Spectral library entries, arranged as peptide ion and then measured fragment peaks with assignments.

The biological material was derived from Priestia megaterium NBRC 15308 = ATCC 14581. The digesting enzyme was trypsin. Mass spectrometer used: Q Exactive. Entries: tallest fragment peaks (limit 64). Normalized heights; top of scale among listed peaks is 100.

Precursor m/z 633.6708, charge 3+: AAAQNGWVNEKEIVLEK
(132.0806,8.70%) / (136.0759,8.45%) / (141.1017,9.53%) / (143.0815,77.05%) "b2" / (143.1175,6.99%) / (147.1127,36.35%) "y1" / (158.0922,6.85%) / (159.0916,56.15%) "immonium W"
(159.1122,18.08%) / (166.0496,8.49%) / (169.0969,24.21%) / (175.1189,23.49%) / (183.0764,22.78%) / (187.1078,14.32%) / (200.1030,31.54%) / (202.0824,24.80%)
(214.1183,21.67%) "b3" / (226.0824,12.84%) / (226.1192,7.72%) / (228.1341,9.86%) / (240.1337,20.67%) / (243.1092,6.96%) / (243.1335,8.36%) / (244.1097,18.03%)
(258.1440,42.87%) "y2-18" / (267.1173,16.09%) / (276.1552,25.42%) "y2" / (287.1707,22.55%) / (289.1319,7.45%) / (297.1548,9.03%) / (301.1515,6.67%) / (306.1602,8.50%)
(315.1672,12.92%) / (358.1501,36.35%) "int NGW" / (389.2386,38.57%) "y3" / (403.1775,7.14%) / (412.1825,8.82%) / (420.2039,11.85%) / (424.1618,14.50%) / (441.1886,12.40%)
(452.1588,11.16%) / (469.1808,11.25%) / (470.2958,8.44%) "y4-18" / (488.3074,30.66%) "y4" / (521.2507,47.17%) / (592.2858,87.79%) / (600.2977,6.49%) / (600.8439,13.05%) "y10^2"
(601.3839,12.43%) / (614.3165,8.59%) / (713.3831,16.02%) "y12-18^2" / (730.4354,19.25%) "y6" / (739.3547,65.14%) / (836.3711,15.99%) / (853.3981,100.00%) / (858.5266,16.72%) "y7"
(966.4822,14.01%) / (1023.5001,12.01%) / (1080.5261,34.35%) / (1101.6133,43.43%) "y9" / (1167.5630,21.74%) / (1200.6851,13.88%) "y10" / (1443.7759,11.55%) "y12" / (1557.8264,11.19%) "y13"
Match confidence: 0.99

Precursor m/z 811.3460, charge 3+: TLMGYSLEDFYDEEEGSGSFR
(173.1281,7.98%) "int SL-28" / (175.1188,23.84%) "y1" / (181.0607,5.03%) / (183.1490,8.42%) / (185.0555,3.96%) / (187.1440,36.21%) "a2" / (190.0979,4.60%) / (200.1393,3.64%)
(201.1227,5.26%) "int SL" / (207.1127,5.21%) "int SF-28" / (211.1432,4.29%) / (213.0870,3.48%) / (215.1387,13.48%) "b2" / (217.0811,7.82%) "int ED-28" / (227.0657,3.97%) "int ED-18" / (233.0919,6.37%) "int YS-18"
(235.1072,8.73%) "int SF" / (241.0817,18.48%) "int EE-18" / (243.1337,3.43%) "int LE" / (245.0760,17.54%) "int ED" / (251.1016,5.98%) "int YS" / (259.0921,8.53%) "int EE" / (279.0969,13.23%) "int YD" / (283.1430,6.05%) "int FY-28"
(290.1135,3.56%) / (301.1528,5.18%) / (304.1294,4.74%) / (305.1585,6.09%) "y2-17" / (311.1394,3.45%) "int FY" / (322.1866,15.08%) "y2" / (340.1868,4.20%) / (356.1102,3.54%) "int DEE-18"
(374.1211,4.53%) "int DEE" / (392.1958,3.17%) "y3-17" / (403.1998,3.37%) "b4" / (408.1435,3.23%) / (409.2191,12.11%) "y3" / (426.1670,3.80%) "int DFY" / (441.2312,3.20%) / (445.1893,4.40%) "int SLED"
(448.2265,3.80%) "y4-18" / (449.2158,3.72%) "y4-17" / (466.2400,45.07%) "y4" / (545.2470,4.33%) / (548.2545,5.46%) "b5-18" / (553.2729,23.03%) "y5" / (555.2789,5.67%) / (574.2529,7.61%)
(592.2798,7.01%) "y6-18" / (593.2703,6.09%) "y6-17" / (608.2999,3.66%) / (610.2941,100.00%) "y6" / (721.3226,17.94%) "y7-18" / (739.3361,53.86%) "y7" / (850.3732,12.04%) "y8-18" / (868.3785,19.23%) "y8"
(869.4208,12.38%) / (961.4051,4.47%) / (979.4095,9.90%) "y9-18" / (997.4222,18.84%) "y9" / (1010.4526,3.51%) "b9" / (1112.4474,19.43%) "y10" / (1152.6271,5.23%) / (1275.5157,6.62%) "y11"
Match confidence: 0.99